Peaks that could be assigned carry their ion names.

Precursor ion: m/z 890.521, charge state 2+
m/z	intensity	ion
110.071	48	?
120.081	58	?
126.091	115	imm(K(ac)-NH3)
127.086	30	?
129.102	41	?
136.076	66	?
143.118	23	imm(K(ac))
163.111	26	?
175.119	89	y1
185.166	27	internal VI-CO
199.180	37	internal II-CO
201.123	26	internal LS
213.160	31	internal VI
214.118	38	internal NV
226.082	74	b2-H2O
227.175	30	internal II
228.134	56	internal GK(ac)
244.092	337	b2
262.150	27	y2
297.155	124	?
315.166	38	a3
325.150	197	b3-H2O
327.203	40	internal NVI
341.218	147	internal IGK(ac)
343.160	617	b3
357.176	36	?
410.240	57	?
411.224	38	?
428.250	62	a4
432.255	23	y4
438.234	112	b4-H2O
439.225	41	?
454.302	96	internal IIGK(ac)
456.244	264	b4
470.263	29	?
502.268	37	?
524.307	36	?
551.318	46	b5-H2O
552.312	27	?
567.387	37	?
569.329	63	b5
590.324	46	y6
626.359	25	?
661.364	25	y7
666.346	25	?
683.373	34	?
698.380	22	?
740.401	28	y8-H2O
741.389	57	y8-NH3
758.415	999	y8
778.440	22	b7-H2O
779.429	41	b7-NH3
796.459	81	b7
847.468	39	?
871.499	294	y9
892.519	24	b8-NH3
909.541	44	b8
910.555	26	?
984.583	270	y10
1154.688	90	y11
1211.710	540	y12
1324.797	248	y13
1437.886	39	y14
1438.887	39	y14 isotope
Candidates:
1. ENVIIGK(ac)LIPAGTGLSR [0.99]
Mods: acetylation on K7 | Elemental formula: C79H138N22O24 | Monoisotopic mass: 1779.0254 Da | Intensity explained: 86% | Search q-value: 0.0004 | Protein's organism: Streptomyces coelicolor | Precursor neutral mass: 1779.027 Da

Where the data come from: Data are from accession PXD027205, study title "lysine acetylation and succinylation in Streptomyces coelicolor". Organism: Streptomyces coelicolor. The sample: strain: M145; material: mycelium cells; medium: TSB with 50 mM glucose; time: log phase, 2 days. Proteins were digested with trypsin. Spectra from Q Exactive HF-X, fragmentation method HCD.